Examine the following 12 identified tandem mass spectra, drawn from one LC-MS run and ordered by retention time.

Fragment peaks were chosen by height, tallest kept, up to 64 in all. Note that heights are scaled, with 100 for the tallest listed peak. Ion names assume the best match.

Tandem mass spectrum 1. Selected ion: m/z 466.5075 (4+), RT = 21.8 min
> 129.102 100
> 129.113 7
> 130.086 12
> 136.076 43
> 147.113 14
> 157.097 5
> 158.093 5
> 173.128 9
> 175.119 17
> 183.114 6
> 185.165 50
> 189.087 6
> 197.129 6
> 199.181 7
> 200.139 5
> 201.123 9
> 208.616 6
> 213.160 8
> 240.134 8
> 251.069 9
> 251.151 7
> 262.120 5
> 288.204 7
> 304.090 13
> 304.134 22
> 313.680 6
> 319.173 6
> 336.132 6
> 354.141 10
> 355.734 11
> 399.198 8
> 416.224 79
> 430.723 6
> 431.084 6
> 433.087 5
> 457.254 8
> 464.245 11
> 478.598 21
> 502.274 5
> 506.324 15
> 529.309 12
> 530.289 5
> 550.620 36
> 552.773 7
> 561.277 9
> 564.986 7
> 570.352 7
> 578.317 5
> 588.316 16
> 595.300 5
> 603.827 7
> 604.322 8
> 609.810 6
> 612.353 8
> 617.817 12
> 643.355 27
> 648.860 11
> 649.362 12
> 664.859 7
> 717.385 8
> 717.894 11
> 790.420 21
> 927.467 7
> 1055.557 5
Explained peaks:
m/z 175.119: y1 +R
m/z 319.173: y3 +SG
m/z 416.224: y4 +P
m/z 208.616: y4++
m/z 529.309: y5 +I
m/z 643.355: y6 +N
m/z 790.420: y7 +F
m/z 927.467: y8 +H
m/z 464.245: y8++
m/z 1055.557: y9 +K
m/z 648.860: y11++ +LQ
m/z 717.385: y12++ +H
m/z 478.598: y12+++
m/z 550.620: y14+++ +SE
m/z 588.316: y15+++ +I
m/z 213.160: b2 +VI
m/z 158.093: y1-NH3
m/z 399.198: y4-NH3
m/z 185.165: a2
m/z 173.128: internal-IS-CO
m/z 183.114: internal-IS-H2O
m/z 201.123: internal-IS
m/z 251.151: internal-HL
m/z 262.120: internal-FN
m/z 336.132: internal-SEH-H2O
m/z 354.141: internal-SEH
m/z 129.113: immonium R
m/z 649.362: y11++ iso1
Likeliest peptide: VISEHLQKHFNIPSGR isolated at M+1, 0.99
Modified residues: none | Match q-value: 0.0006 | Residues whose order the peaks leave open: S3-E4, L6-Q7, S14-G15

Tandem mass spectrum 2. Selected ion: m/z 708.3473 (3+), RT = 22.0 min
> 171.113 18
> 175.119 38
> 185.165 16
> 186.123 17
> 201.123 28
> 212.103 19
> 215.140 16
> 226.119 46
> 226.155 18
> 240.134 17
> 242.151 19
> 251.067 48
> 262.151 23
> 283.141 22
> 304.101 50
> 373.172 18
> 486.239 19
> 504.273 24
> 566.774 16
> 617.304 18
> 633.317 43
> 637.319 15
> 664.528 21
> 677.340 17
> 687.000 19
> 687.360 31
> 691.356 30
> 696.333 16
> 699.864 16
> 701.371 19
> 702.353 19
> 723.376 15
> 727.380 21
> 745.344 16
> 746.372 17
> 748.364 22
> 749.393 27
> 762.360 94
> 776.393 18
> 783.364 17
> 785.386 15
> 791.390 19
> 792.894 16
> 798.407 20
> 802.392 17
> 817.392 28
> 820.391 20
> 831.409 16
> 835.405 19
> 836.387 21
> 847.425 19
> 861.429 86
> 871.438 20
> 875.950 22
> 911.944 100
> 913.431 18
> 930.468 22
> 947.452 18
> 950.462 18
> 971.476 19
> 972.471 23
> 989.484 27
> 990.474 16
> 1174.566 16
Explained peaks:
m/z 175.119: y1 +R
m/z 262.151: y2 +S
m/z 504.273: y4 +LE
m/z 633.317: y5 +E
m/z 762.360: y6 +E
m/z 861.429: y7 +V
m/z 989.484: y8 +Q
m/z 1174.566: y10 +NA
m/z 242.151: b2 +LQ
m/z 947.452: b8
m/z 566.774: b10++ +NA
m/z 745.344: y6-NH3
m/z 373.172: y6-NH3++
m/z 971.476: y8-H2O
m/z 972.471: y8-NH3
m/z 486.239: y8-H2O++
Likeliest peptide: LQKEM(+15.99)ETANAQVEELESR isolated at M+2, 0.99
Modified residues: oxidation on M5 | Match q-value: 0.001 | Residues whose order the peaks leave open: L1-Q2, K3-A8, N9-A10, L15-E16

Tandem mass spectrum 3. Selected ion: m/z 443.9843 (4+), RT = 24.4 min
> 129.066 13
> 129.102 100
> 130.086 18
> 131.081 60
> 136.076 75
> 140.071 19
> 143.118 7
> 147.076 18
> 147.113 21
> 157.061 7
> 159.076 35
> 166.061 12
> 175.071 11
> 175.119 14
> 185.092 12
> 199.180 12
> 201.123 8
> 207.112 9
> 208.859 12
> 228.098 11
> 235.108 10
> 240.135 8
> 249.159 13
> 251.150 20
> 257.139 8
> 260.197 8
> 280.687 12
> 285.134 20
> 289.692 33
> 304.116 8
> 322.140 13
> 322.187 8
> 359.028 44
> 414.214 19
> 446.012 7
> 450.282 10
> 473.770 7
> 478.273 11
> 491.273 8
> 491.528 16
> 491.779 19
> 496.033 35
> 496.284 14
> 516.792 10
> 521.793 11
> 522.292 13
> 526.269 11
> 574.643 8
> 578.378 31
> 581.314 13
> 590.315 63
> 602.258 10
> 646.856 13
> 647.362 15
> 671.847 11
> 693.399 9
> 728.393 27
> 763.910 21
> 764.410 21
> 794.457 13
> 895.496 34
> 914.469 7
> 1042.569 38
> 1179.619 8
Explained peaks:
m/z 147.113: y1 +K
m/z 578.378: y4 +FRK
m/z 289.692: y4++
m/z 693.399: y5 +D
m/z 794.457: y6 +T
m/z 895.496: y7 +T
m/z 1042.569: y8 +F
m/z 521.793: y8++
m/z 1179.619: y9 +H
m/z 590.315: y9++
m/z 646.856: y10++ +I
m/z 728.393: y11++ +Y
m/z 763.910: y12++ +A
m/z 159.076: b2 +AS
m/z 129.102: y1-H2O
m/z 130.086: y1-NH3
m/z 581.314: y9-H2O++
m/z 228.098: b3-H2O
m/z 131.081: a2
m/z 147.076: internal-SS-CO
m/z 157.061: internal-SS-H2O
m/z 175.071: internal-SS
m/z 207.112: internal-AY-CO
m/z 235.108: internal-AY
m/z 251.150: internal-IH
m/z 257.139: internal-HF-CO
m/z 285.134: internal-HF
m/z 322.140: internal-SAY
m/z 414.214: internal-YIH
m/z 136.076: immonium Y
m/z 522.292: y8++ iso1
m/z 647.362: y10++ iso1
m/z 764.410: y12++ iso1
Likeliest peptide: ASSAYIHFTTDFRKK isolated at M+1, 0.99
Modified residues: none | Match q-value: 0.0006 | Residues whose order the peaks leave open: A1-S2, F12-K14

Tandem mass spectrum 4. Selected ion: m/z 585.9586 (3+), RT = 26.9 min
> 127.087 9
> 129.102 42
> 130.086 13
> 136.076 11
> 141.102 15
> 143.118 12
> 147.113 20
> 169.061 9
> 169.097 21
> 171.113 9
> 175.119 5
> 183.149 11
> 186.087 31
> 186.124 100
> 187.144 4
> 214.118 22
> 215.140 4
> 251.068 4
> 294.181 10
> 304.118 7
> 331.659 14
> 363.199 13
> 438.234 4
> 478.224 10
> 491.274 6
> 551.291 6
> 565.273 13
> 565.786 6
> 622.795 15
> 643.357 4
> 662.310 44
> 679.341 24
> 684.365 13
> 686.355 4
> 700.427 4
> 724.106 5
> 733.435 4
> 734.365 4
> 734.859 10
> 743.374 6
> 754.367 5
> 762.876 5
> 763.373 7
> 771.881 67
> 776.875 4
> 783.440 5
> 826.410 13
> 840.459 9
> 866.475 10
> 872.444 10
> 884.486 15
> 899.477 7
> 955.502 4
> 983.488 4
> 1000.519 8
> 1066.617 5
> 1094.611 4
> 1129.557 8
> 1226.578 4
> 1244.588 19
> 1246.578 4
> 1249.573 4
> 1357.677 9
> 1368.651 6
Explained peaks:
m/z 147.113: y1 +K
m/z 294.181: y2 +F
m/z 438.234: y4 +GS
m/z 686.355: y6 +FT
m/z 899.477: y8 +GR
m/z 1000.519: y9 +T
m/z 1129.557: y10 +E
m/z 1244.588: y11 +D
m/z 622.795: y11++
m/z 1357.677: y12 +I
m/z 679.341: y12++
m/z 743.374: y13++ +Q
m/z 771.881: y14++ +G
m/z 214.118: b2 +NV
m/z 129.102: y1-H2O
m/z 130.086: y1-NH3
m/z 363.199: y3-H2O
m/z 983.488: y9-NH3
m/z 1226.578: y11-H2O
m/z 734.365: y13-H2O++
m/z 734.859: y13-NH3++
m/z 762.876: y14-H2O++
m/z 763.373: y14-NH3++
m/z 186.124: a2
m/z 186.087: internal-GQ
Likeliest peptide: NVGQIDETGRFTGSFK, 0.99
Modified residues: none | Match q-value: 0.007 | Residues whose order the peaks leave open: N1-V2, G9-R10, F11-T12, G13-S14

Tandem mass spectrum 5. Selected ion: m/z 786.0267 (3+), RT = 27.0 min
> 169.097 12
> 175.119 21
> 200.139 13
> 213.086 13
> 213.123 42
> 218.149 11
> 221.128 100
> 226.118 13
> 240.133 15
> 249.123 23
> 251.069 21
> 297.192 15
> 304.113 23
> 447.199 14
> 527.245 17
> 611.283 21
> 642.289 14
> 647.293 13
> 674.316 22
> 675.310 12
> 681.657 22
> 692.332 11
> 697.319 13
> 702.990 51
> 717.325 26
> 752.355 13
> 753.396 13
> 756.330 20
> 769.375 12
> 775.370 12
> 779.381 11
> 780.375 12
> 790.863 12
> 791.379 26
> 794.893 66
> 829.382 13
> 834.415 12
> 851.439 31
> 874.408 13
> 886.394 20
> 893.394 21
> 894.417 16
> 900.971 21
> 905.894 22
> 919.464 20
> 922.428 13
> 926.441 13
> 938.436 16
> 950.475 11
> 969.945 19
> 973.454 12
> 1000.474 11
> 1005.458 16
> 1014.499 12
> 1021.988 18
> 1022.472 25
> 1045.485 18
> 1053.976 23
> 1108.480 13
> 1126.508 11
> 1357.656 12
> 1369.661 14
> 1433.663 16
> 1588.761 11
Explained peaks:
m/z 218.149: y2 +AK
m/z 642.289: y5 +NYM(+15.99)
m/z 756.330: y6 +N
m/z 893.394: y7 +H
m/z 447.199: y7++
m/z 1108.480: y9 +SQ
m/z 611.283: y10++ +L
m/z 1433.663: y12 +PD
m/z 717.325: y12++
m/z 790.863: y13++ +F
m/z 905.894: y15++ +DD
m/z 969.945: y16++ +K
m/z 1005.458: y17++ +A
m/z 1053.976: y18++ +P
m/z 702.990: y18+++
m/z 249.123: b2 +TF
m/z 775.370: b7
m/z 922.428: b8 +F
m/z 200.139: y2-H2O
m/z 692.332: y6-CH4SO
m/z 973.454: y17-CH4SO++
m/z 1045.485: y18-NH3++
m/z 791.379: b14-H2O++
m/z 221.128: a2
m/z 297.192: internal-PAK
m/z 527.245: internal-PAKDD
m/z 674.316: internal-PAKDDF
Likeliest peptide: TFPAKDDFPDLSQHNNYM(+15.99)AK isolated at M+1, 0.99
Modified residues: oxidation on M18 | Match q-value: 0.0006 | Residues whose order the peaks leave open: T1-F2, P9-D10, S12-Q13, N16-M18, A19-K20

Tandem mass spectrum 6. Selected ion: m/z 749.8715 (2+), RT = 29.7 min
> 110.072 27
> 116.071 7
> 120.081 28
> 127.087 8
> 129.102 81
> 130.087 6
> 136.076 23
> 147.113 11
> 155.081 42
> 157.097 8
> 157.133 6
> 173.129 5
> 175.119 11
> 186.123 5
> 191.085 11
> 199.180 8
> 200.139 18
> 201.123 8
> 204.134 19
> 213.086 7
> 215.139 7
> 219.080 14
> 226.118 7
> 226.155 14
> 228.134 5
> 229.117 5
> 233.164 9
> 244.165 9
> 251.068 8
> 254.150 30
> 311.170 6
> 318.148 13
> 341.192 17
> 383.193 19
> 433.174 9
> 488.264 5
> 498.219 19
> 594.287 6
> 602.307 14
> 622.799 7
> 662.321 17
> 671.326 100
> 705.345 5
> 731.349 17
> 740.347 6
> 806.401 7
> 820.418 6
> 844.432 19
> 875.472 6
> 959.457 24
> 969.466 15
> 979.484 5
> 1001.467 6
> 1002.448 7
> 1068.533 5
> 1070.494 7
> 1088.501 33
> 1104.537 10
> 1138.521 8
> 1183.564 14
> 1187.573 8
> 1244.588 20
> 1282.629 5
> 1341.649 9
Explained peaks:
m/z 147.113: y1 +K
m/z 204.134: y2 +G
m/z 341.192: y3 +H
m/z 488.264: y4 +F
m/z 602.307: y5 +N
m/z 731.349: y6 +E
m/z 844.432: y7 +L
m/z 959.457: y8 +D
m/z 1088.501: y9 +E
m/z 1187.573: y10 +V
m/z 594.287: y10++
m/z 1244.588: y11 +G
m/z 622.799: y11++
m/z 1341.649: y12 +P
m/z 671.326: y12++
m/z 157.097: b2 +GV
m/z 254.150: b3 +P
m/z 311.170: b4 +G
m/z 130.087: y1-NH3
m/z 186.123: y2-H2O
m/z 1070.494: y9-H2O
m/z 662.321: y12-H2O++
m/z 129.102: a2
m/z 226.155: a3
m/z 127.087: internal-PG-CO
m/z 155.081: internal-PG
m/z 201.123: internal-VE-CO
m/z 229.117: internal-VE
m/z 383.193: internal-PGVE
m/z 498.219: internal-PGVED
m/z 110.072: immonium H
m/z 120.081: immonium F
Likeliest peptide: GVPGVEDLENFHGK isolated at M+1, 0.99
Modified residues: none | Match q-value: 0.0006 | Residues whose order the peaks leave open: G1-V2

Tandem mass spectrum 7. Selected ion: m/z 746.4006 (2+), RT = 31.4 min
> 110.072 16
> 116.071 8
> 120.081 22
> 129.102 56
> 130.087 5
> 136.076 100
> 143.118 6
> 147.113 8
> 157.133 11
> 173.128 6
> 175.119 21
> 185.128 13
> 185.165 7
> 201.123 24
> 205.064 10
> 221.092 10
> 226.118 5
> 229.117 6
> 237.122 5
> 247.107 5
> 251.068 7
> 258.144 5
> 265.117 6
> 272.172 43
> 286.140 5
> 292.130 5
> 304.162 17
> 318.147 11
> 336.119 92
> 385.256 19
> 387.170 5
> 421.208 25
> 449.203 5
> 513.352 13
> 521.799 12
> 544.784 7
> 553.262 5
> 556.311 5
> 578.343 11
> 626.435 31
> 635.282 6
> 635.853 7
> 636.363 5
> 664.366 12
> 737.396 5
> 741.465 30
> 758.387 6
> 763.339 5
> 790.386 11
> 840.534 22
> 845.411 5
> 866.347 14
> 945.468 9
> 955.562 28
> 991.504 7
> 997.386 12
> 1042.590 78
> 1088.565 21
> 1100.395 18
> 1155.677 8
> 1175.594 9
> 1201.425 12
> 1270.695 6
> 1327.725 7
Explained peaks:
m/z 175.119: y1 +R
m/z 272.172: y2 +P
m/z 385.256: y3 +I
m/z 513.352: y4 +K
m/z 626.435: y5 +L
m/z 741.465: y6 +D
m/z 840.534: y7 +V
m/z 955.562: y8 +D
m/z 1042.590: y9 +S
m/z 521.799: y9++
m/z 1155.677: y10 +I
m/z 578.343: y10++
m/z 1270.695: y11 +D
m/z 635.853: y11++
m/z 1327.725: y12 +G
m/z 664.366: y12++
m/z 221.092: b2 +YG
m/z 336.119: b3 +D
m/z 449.203: b4 +I
m/z 421.208: a4
m/z 173.128: internal-IS-CO
m/z 201.123: internal-IS
m/z 229.117: internal-DI
m/z 286.140: internal-GDI
m/z 136.076: immonium Y
Likeliest peptide: YGDISDVDLKIPR isolated at M+1, 0.99
Modified residues: none | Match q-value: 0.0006 | Residues whose order the peaks leave open: none

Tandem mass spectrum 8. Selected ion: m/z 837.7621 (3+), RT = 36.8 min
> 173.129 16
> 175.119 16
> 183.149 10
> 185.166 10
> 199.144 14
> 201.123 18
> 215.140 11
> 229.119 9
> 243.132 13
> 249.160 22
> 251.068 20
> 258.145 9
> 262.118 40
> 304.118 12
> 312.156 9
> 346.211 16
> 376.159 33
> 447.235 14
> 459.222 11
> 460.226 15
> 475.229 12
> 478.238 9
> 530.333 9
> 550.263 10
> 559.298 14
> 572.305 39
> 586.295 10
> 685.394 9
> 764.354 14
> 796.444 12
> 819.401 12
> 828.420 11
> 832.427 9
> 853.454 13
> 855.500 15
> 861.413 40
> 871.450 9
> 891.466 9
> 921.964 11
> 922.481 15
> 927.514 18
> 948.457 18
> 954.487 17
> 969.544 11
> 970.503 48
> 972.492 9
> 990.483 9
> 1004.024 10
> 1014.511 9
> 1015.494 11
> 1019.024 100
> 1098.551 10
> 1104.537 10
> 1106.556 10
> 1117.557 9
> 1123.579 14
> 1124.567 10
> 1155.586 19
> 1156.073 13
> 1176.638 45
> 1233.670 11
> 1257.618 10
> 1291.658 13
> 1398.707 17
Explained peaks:
m/z 175.119: y1 +R
m/z 1176.638: y11
m/z 1291.658: y12 +D
m/z 921.964: y18++
m/z 970.503: y19++ +P
m/z 1019.024: y20++ +P
m/z 262.118: b2 +FN
m/z 376.159: b3 +N
m/z 475.229: b4 +V
m/z 447.235: a4
m/z 312.156: internal-PVD
m/z 550.263: internal-PPPSGN
Likeliest peptide: FNNVPPPSGNPVDPTSAFADALKR, 0.90
Modified residues: none | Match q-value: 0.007 | Residues whose order the peaks leave open: F1-N2, P7-V12, P14-K23

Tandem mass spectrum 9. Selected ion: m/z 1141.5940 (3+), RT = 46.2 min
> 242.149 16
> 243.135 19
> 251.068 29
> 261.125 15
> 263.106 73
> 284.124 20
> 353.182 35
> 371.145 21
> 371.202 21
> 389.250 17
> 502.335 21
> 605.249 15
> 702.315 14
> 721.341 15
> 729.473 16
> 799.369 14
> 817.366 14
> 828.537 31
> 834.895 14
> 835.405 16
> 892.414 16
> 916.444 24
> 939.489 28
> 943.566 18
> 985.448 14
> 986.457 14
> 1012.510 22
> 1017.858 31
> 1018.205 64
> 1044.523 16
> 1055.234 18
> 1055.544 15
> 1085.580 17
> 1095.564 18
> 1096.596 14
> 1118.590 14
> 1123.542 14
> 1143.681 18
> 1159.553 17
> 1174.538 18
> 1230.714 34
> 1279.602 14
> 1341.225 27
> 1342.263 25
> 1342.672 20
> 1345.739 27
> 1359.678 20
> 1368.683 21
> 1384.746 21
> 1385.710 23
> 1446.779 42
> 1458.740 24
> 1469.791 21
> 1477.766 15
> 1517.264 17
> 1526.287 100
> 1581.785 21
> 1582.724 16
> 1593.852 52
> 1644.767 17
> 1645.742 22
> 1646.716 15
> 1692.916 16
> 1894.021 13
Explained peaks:
m/z 389.250: y3 +NKK
m/z 502.335: y4 +L
m/z 729.473: y6 +NI
m/z 828.537: y7 +V
m/z 943.566: y8 +D
m/z 1143.681: y10 +SL
m/z 1230.714: y11 +S
m/z 1345.739: y12 +D
m/z 1446.779: y13 +T
m/z 1593.852: y14 +F
m/z 1692.916: y15 +V
m/z 1341.225: y24++
m/z 1384.746: y25++ +S
m/z 1477.766: y27++ +GE
m/z 1526.287: y28++ +P
m/z 243.135: b2 +EI
m/z 1517.264: b28++
m/z 353.182: b3-H2O
m/z 284.124: internal-PGE
Likeliest peptide: EIQPGESPYSVVKDSLVFTDSSLDVNILNKK isolated at M+1, 0.98
Modified residues: none | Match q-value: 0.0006 | Residues whose order the peaks leave open: E1-I2, G5-E6, P8-L16, S22-L23, N26-I27, N29-K31

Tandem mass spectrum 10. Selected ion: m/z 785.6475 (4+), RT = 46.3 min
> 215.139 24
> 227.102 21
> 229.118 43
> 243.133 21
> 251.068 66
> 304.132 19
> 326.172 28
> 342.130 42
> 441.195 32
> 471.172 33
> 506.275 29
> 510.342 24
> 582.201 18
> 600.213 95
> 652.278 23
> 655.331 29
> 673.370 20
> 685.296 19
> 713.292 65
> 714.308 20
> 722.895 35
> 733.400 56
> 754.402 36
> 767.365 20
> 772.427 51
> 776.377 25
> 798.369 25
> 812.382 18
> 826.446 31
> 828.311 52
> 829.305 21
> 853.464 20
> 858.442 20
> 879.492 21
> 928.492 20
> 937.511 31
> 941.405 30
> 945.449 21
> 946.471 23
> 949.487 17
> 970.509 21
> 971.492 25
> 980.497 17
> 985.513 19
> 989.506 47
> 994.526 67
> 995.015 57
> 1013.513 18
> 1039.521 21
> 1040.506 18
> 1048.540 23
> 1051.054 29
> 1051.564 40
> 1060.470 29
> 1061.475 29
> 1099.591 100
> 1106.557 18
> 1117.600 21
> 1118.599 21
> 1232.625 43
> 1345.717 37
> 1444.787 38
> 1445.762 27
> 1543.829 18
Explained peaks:
m/z 510.342: y4
m/z 826.446: y7 +NSD
m/z 989.506: y8 +Y
m/z 1117.600: y9 +K
m/z 1232.625: y10 +D
m/z 1345.717: y11 +L
m/z 673.370: y11++
m/z 1444.787: y12 +V
m/z 722.895: y12++
m/z 1543.829: y13 +V
m/z 772.427: y13++
m/z 879.492: y15++ +TL
m/z 994.526: y17++ +DD
m/z 1051.054: y18++ +L
m/z 1099.591: y19++ +P
m/z 733.400: y19+++
m/z 229.118: b2 +VE
m/z 326.172: b3 +P
m/z 828.311: b7
m/z 941.405: b8 +I
m/z 971.492: y8-H2O
m/z 928.492: y16-NH3++
m/z 985.513: y17-H2O++
m/z 215.139: internal-TL
m/z 227.102: internal-EP
m/z 243.133: internal-EI
m/z 342.130: internal-PED
m/z 441.195: internal-PLDD
m/z 471.172: internal-EPED
m/z 600.213: internal-PEDEE
m/z 655.331: internal-PLDDTL
m/z 1051.564: y18++ iso1
m/z 1118.599: y9 iso1
Likeliest peptide: VEPEDEEIPLDDTLVVLDKYNSDLHLK isolated at M+1, 0.99
Modified residues: none | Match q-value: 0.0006 | Residues whose order the peaks leave open: V1-E2, E4-E7, T13-L14, N21-D23, L24-K27

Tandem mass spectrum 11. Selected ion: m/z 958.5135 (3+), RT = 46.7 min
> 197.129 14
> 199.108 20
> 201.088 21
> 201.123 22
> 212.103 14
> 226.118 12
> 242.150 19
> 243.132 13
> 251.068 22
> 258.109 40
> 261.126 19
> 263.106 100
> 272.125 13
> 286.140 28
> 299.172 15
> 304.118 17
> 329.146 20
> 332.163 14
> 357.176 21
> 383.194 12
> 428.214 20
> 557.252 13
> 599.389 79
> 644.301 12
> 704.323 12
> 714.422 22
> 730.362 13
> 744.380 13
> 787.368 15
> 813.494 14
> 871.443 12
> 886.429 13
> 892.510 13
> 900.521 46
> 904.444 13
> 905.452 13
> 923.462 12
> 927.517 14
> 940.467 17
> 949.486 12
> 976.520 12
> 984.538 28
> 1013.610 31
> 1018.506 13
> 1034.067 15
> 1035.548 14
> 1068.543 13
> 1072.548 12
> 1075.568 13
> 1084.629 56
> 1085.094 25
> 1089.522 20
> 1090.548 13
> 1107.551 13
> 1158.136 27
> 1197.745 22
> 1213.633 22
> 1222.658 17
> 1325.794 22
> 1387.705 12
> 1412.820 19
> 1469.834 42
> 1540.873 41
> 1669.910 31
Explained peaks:
m/z 599.389: y6
m/z 714.422: y7 +D
m/z 813.494: y8 +V
m/z 900.521: y9 +S
m/z 1013.610: y10 +L
m/z 1084.629: y11 +A
m/z 1325.794: y14 +GAL
m/z 1412.820: y15 +S
m/z 1469.834: y16 +G
m/z 1540.873: y17 +A
m/z 1669.910: y18 +E
m/z 927.517: y20++ +AL
m/z 984.538: y21++ +N
m/z 1034.067: y22++ +V
m/z 1158.136: y24++ +FT
m/z 1222.658: y25++ +E
m/z 286.140: b3 +VGE
m/z 357.176: b4 +A
m/z 428.214: b5 +A
m/z 557.252: b6 +E
m/z 704.323: b7 +F
m/z 904.444: b9 +TV
m/z 1089.522: b11 +NA
m/z 1213.633: y25-H2O++
m/z 787.368: b8-H2O
m/z 886.429: b9-H2O
m/z 201.088: internal-EA
m/z 201.123: internal-TV
m/z 226.118: internal-GPA
m/z 242.150: internal-GAL
m/z 243.132: internal-LE
m/z 258.109: internal-GEA
m/z 272.125: internal-EAA
m/z 299.172: internal-NAL
m/z 329.146: internal-GEAA
m/z 905.452: b9 iso1
Likeliest peptide: VGEAAEFTVNALEAGSGALALSVDGPAKVK isolated at M+2, 0.99
Modified residues: none | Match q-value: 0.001 | Residues whose order the peaks leave open: V1-E3, G17-L19, G25-K30

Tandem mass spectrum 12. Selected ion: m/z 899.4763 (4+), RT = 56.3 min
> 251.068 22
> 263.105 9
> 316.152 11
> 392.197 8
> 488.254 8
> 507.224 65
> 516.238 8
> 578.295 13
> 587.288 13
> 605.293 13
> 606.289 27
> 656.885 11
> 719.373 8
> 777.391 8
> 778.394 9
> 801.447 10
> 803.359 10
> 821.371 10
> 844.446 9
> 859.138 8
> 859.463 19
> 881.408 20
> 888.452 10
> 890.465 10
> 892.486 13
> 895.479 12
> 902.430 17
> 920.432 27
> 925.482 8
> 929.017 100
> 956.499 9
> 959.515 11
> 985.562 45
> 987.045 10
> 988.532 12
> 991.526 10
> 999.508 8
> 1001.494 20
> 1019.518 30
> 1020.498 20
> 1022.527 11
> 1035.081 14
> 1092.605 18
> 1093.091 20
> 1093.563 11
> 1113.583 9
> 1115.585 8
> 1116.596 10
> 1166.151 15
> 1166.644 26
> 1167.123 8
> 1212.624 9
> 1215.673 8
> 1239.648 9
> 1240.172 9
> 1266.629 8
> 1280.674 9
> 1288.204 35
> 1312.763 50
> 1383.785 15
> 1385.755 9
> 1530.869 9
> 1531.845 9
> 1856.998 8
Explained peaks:
m/z 988.532: y9
m/z 1312.763: y12 +PVK
m/z 656.885: y12++
m/z 1383.785: y13 +A
m/z 1530.869: y14 +F
m/z 801.447: y15++ +A
m/z 929.017: y18++ +GPT
m/z 985.562: y19++ +L
m/z 1035.081: y20++ +V
m/z 1092.605: y21++ +D
m/z 1166.151: y22++ +F
m/z 1288.204: y24++ +PF
m/z 859.138: y24+++
m/z 605.293: b6
m/z 821.371: b8 +SE
m/z 920.432: b9 +V
m/z 1019.518: b10 +V
m/z 516.238: b5-H2O
m/z 587.288: b6-H2O
m/z 803.359: b8-H2O
m/z 902.430: b9-H2O
m/z 1001.494: b10-H2O
m/z 263.105: internal-FD
m/z 316.152: internal-SEV
m/z 392.197: internal-PFF
m/z 488.254: internal-PTAFA
m/z 507.224: internal-PFFD
m/z 606.289: internal-PFFDV
m/z 719.373: internal-PFFDVL
m/z 1166.644: y22++ iso1
Likeliest peptide: SFLDAASEVVPFFDVLGPTAFAPVKSDINGNIKK isolated at M+1, 0.90
Modified residues: none | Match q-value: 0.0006 | Residues whose order the peaks leave open: S1-A6, S7-E8, P11-F12, G17-T19, P23-K25, S26-K34

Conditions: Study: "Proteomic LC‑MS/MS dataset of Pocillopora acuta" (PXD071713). Source species: Pocillopora acuta. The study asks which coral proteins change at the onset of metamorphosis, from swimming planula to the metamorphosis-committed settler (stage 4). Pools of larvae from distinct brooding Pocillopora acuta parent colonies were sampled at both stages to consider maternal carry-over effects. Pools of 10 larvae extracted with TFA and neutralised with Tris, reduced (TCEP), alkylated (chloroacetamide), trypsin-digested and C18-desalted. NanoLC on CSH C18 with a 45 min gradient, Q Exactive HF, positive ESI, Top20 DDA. Conditions of this sample: material: whole larvae (pool of 10); time: planula larva. Cleavage enzyme: trypsin. Acquisition details: instrument Q Exactive HF, fragmentation HCD.